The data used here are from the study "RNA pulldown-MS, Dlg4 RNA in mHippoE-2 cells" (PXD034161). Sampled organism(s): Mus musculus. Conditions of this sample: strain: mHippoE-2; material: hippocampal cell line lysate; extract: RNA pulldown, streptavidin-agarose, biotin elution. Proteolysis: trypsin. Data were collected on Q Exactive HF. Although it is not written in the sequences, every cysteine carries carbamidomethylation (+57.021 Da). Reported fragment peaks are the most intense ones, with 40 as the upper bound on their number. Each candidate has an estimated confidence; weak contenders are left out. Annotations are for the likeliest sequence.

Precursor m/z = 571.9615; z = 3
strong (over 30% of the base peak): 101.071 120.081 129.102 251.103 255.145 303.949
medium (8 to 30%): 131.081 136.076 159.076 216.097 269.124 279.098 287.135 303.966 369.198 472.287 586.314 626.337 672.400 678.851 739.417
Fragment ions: 369.198 y3 | 626.337 y6 | 739.417 y7 | 586.314 y11++ | 678.851 y13++ | 159.076 b2 | 287.135 b3 | 269.124 b3-H2O | 131.081 a2 | 101.071 imm Q
Potential peptides:
1. ASQAGQTALM(ox)LAVSHGR (90%)
Error: -0.1 ppm
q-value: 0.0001
Order taken from the database: A1-S2, G5-Q6, T7-M10, A12-S14, H15-R17